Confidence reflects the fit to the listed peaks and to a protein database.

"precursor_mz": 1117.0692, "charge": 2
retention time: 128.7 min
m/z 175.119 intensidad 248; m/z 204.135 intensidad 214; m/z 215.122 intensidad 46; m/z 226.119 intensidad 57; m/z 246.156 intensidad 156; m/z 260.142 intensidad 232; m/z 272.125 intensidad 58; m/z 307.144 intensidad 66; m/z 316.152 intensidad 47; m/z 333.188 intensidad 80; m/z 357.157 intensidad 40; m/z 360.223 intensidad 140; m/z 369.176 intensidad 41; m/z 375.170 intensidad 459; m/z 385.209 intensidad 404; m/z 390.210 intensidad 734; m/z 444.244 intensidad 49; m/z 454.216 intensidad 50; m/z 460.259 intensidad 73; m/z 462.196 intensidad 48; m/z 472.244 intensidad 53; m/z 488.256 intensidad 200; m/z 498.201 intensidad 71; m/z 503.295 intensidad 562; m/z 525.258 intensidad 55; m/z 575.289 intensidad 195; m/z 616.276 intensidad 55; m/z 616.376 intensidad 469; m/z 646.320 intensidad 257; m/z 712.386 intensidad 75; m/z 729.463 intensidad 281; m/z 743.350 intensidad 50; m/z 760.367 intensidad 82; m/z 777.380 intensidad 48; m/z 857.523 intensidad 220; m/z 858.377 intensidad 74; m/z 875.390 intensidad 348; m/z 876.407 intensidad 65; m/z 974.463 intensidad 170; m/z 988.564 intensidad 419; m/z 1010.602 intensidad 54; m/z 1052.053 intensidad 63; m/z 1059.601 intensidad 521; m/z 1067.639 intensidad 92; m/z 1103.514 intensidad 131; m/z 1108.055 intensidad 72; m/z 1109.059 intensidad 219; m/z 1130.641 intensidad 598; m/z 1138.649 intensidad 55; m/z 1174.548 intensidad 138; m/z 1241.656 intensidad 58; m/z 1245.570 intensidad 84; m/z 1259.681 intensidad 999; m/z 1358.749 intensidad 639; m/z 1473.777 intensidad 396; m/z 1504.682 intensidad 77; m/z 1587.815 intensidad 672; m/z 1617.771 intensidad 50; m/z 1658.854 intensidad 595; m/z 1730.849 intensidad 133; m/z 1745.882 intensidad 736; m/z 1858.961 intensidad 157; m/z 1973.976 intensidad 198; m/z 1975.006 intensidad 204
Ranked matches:
1. MKDLSANDVEAAMQIILGSAR, probability 0.99
Mods: none | Formula: C93H161N27O32S2 | Explained intensity: 82% | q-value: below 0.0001 | Source protein: Large ribosomal subunit protein uL11 (rplK, A1B011) | Protein positions: 122-142 | Residues the ladder does not order: M1-K2
Ions assigned:
  175.12 y1
  246.16 y2
  260.14 b2
  272.13 internal-EAA
  316.15 internal-DLS
  333.19 y3
  357.16 b3-H2O
  375.17 b3
  390.21 y4
  444.24 internal-KDLS
  460.26 a4
  488.26 b4
  503.30 y5
  575.29 b5
  616.38 y6
  646.32 b6
  729.46 y7
  760.37 b7
  857.52 y8
  858.38 b8-NH3
  875.39 b8
  974.46 b9
  988.56 y9
  1059.60 y10
  1103.51 b10
  1108.06 p-H2O^2
  1130.64 y11
  1174.55 b11
  1245.57 b12
  1259.68 y12
  1358.75 y13
  1473.78 y14
  1504.68 b14
  1587.82 y15
  1617.77 b15
  1658.85 y16
  1730.85 b16
  1745.88 y17
  1858.96 y18

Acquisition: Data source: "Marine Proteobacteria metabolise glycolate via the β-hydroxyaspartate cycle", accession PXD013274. Sampled organism(s): Paracoccus denitrificans PD1222. Sample details: strain: PD1222; material: cells; time: mid-exponential phase; extract: SDS lysate, tryptic peptides (SP3). The enzyme used for digestion was trypsin. Run on Q Exactive.